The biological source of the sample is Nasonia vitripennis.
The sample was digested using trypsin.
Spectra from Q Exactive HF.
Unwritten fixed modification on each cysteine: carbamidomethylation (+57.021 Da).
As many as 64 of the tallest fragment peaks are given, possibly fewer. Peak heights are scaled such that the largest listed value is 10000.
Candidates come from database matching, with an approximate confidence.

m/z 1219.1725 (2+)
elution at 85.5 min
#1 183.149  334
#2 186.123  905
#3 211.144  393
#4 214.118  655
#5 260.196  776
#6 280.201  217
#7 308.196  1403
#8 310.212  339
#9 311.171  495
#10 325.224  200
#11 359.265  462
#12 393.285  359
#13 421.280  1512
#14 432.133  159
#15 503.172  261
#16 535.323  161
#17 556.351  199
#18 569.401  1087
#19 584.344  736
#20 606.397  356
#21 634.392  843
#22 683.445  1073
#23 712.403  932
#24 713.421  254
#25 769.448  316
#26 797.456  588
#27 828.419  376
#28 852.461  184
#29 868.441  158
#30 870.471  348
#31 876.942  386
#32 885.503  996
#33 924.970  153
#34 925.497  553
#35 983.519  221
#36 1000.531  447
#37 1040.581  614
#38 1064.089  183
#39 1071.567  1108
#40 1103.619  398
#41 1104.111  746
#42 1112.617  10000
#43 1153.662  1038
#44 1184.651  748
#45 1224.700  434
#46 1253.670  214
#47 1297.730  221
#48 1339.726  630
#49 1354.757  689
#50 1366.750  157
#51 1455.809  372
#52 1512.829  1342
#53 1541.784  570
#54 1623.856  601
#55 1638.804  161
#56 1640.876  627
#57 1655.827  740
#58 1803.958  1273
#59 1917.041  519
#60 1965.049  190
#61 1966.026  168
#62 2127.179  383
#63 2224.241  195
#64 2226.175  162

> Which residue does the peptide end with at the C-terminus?
Lysine (K).

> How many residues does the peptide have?
Number of residues: 23.

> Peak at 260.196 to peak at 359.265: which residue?
The distance between the peaks is 99.069, which fits the residue mass of valine (V), 99.068.

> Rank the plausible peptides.
NVPPLLYQGTGLIADSDNPLVLK
Estimated confidence: 0.99
Other contenders: -

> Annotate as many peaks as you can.
y2 260.20, y3 359.27, y5 569.40, y6 683.45, y8 885.50, y9 1000.53, y10 1071.57, y11 1184.65, y12 1297.73, y13 1354.76, y14 1455.81, y15 1512.83, y16 1640.88, y17 1803.96, y18 1917.04, y20 2127.18, y20 2+ 1064.09, y21 2224.24, y21 2+ 1112.62, b2 214.12, b3 311.17, b6 634.39, b7 797.46, y16-NH3 1623.86, y21-H2O 2+ 1103.62, y21-NH3 2+ 1104.11, a2 186.12, a6 606.40, internal-PL-CO 183.15, internal-PL 211.14, internal-PPL 308.20, internal-PLV 310.21, internal-PPLL 421.28, internal-DSDN 432.13, internal-PPLLY 584.34, internal-PPLLYQ 712.40

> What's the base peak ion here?
The peak at m/z 1112.617 is y21 2+: the last 21 residues (PPLLYQGTGLIADSDNPLVLK), charge 2+.

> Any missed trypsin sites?
There are none.

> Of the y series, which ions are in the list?
y2, y3, y5, y6, y8, y9, y10, y11, y12, y13, y14, y15, y16, y17, y18, y20 and y21.

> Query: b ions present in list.
b2, b3, b6 and b7.